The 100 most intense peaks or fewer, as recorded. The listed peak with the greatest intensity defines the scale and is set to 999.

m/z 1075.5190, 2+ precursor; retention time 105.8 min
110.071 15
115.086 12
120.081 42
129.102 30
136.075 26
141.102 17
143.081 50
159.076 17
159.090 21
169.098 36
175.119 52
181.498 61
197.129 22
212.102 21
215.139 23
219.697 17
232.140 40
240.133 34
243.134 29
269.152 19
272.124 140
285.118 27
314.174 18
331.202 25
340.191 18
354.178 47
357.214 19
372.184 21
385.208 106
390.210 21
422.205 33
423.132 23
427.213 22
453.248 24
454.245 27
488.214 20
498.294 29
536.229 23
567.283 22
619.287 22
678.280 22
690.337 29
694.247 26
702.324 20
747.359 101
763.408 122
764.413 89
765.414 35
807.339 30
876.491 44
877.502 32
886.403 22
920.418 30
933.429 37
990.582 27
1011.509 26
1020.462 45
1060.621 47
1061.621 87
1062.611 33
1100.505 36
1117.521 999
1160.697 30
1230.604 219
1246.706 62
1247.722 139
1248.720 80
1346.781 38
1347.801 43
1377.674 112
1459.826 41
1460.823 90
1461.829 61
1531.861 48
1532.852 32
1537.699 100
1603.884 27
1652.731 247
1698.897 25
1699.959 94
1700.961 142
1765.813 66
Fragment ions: 1117.52: y10, 1652.73: y14, 1230.60: y11, 272.12: b3, 1377.67: y12, 385.21: b4, 747.36: y7, 1537.70: y13, 1765.81: y15, 175.12: y1, 143.08: b2, 1020.46: y9, 120.08: immonium F, 232.14: y2, 933.43: y8, 920.42: b8, 243.13: int EL, 498.29: b5, 690.34: y6, 215.14: int EL-CO, 423.13: int DC[+57.0215]F, 159.09: immonium W, 357.21: a4, 115.09: a2
Possible sequences:
* AAELIDC[+57.0215]FLPSWGAC[+57.0215]QVGR | good, 90%
PTMs: carbamidomethylation on C7 and carbamidomethylation on C15; Formula: C94H144N26O28S2; Precursor error: +7.0 ppm; Explained intensity: 52%; Cleavages seen: 14 of 18; Source protein: Transmembrane protein (TGME49_222400, S8GJP5); Position in protein: 446-464; Species: Toxoplasma gondii; Precursor neutral mass: 2149.023 Da; Stretches of unproven order: A14-V17

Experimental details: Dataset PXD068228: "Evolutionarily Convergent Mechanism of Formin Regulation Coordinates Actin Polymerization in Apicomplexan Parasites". The sample was sourced from Toxoplasma gondii ME49. The sample: strain: ME49; extract: in-gel tryptic digest. The digestion used trypsin. MS instrument: Orbitrap Eclipse.